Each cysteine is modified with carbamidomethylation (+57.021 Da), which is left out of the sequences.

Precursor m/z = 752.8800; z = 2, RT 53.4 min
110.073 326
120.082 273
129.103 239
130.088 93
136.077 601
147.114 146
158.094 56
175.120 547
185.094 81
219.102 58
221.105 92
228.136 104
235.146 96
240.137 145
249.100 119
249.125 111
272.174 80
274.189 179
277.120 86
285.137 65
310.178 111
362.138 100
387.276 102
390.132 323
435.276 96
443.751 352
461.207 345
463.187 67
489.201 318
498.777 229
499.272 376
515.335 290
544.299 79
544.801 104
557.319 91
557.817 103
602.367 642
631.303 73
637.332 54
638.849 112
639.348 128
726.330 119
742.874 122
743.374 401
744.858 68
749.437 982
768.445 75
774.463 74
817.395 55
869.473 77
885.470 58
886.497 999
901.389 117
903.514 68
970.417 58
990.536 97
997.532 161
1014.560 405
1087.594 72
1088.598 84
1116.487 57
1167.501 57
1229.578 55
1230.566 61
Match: Q[Deamidated]DFVQHFSQIVR [0.70]; QDFVQHFSQIVR isolated at M+1 [0.20]
Source protein: Farnesyl pyrophosphate synthase (FDPS, P14324)
Location: 81-92
Taxon: Homo sapiens
Neutral mass: 1503.745 Da
Ion assignments (first sequence): y7 = 886.50, y6 = 749.44, y5 = 602.37, y1 = 175.12, y8 = 1014.56, y8-17^2+ = 499.27, y7^2+ = 443.75, imm(H) = 110.07, y4 = 515.34, imm(F) = 120.08, y8-18^2+ = 498.78, y2 = 274.19, y8-17 = 997.53, int VQ = 228.14, y9^2+ M+1 = 557.82, y3 = 387.28, y9^2+ = 557.32, y7-17 = 869.47, int HF = 285.14, y1-17 = 158.09

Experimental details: Species: Homo sapiens. The proteins had been digested by trypsin. The peptide ions were fragmented by HCD.